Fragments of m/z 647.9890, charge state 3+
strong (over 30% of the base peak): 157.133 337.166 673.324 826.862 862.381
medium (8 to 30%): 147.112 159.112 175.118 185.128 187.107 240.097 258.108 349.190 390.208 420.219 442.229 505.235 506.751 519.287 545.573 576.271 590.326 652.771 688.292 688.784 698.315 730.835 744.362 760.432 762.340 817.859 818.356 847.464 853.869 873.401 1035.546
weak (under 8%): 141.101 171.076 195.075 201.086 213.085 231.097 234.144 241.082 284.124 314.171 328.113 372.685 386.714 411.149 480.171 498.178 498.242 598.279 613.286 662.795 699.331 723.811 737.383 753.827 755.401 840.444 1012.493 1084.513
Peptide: VSPLKDAETQEAPADSQR (prob. 99%)
Modifications: none
Chemical formula: C80H132N24O32
Monoisotopic mass: 1940.9439 Da
Mass error: +0.6 ppm
Intensity explained: 30%
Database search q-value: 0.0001
Measured neutral mass: 1940.945 Da
Annotated peaks:
mz,ion
159.11,a2
175.12,y1
187.11,b2
284.12,int. PAD
337.17,y6²⁺
372.69,y7²⁺
390.21,y3
505.24,y4
576.27,y5
673.32,y6
744.36,y7
840.44,b8
873.40,y8

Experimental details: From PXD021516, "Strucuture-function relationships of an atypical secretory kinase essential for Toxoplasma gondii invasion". The sample under study is from Toxoplasma gondii GT1. Toxoplasma gondii tachyzoites with the rhoptry kinase RON13 knocked down were compared with parental parasites. RON4 was immunoprecipitated and analysed by mass spectrometry to study the RON complex. The study aims to show how RON13 affects phosphorylation and invasion. Digestion enzyme: trypsin. The peptides were measured on Q Exactive Plus.